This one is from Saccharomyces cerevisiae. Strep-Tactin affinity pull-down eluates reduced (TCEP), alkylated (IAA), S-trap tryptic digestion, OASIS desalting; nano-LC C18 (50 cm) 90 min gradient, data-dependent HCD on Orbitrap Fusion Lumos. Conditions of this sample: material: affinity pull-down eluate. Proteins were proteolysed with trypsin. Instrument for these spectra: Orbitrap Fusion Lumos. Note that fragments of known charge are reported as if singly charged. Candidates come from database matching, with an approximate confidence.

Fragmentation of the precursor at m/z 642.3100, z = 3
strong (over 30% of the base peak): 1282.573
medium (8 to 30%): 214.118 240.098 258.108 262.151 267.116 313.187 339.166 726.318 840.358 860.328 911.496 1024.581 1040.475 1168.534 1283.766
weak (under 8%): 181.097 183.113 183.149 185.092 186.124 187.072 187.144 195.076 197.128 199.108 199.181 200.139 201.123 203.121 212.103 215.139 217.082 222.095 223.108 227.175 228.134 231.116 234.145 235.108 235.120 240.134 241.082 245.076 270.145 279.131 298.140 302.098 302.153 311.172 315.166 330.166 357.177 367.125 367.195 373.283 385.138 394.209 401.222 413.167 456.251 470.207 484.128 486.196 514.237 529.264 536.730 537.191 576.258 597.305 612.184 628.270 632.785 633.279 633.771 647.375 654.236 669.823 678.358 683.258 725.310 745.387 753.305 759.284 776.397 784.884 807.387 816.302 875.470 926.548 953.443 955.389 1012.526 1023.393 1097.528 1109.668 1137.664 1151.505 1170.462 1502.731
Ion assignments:
240.098: b2-H2O+
241.082: b2-NH3+
258.108: b2+
262.151: y2+
302.153: internal MVA
315.166: internal VQS
339.166: b3-H2O+
357.177: b3+
401.222: internal VMVA
470.207: b4-H2O+
514.237: y4+
576.258: y10-NH3++
669.823: y12++
726.318: y6+
784.884: y14++
840.358: y7+
953.443: y8+
1040.475: y9+
1151.505: y10-NH3+
1168.534: y10+
Putative peptide: EQVMVAVQSLNPDHDSR
ID confidence: near certain
Mods: none | Molecular formula: C79H129N25O29S | Mass error: -1.4 ppm | Intensity explained: 25% | Cleavages seen: 10 of 16 | Protein match: Bud site selection protein 6 (BUD6, P41697) | Position in protein: 706-722 | Taxon: Saccharomyces cerevisiae | Observed mass: 1923.908 Da